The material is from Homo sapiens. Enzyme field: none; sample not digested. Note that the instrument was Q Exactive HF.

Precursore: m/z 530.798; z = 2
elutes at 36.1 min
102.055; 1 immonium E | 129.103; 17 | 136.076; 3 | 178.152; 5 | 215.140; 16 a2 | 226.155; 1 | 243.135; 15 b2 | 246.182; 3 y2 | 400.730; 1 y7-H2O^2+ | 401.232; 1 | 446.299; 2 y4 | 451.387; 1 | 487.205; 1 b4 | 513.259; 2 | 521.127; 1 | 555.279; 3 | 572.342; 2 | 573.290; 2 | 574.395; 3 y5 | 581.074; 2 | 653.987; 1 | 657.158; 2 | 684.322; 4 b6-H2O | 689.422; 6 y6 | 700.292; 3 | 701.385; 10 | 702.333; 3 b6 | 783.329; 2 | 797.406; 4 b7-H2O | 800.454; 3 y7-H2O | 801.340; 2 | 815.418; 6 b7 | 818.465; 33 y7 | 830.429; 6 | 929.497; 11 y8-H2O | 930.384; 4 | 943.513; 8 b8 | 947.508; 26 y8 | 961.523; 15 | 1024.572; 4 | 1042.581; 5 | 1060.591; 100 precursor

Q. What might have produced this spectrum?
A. LEEDKSLKV
Assignment confidence: 99%

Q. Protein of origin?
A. Anillin (ANLN, Q9NQW6), residues 526 to 534.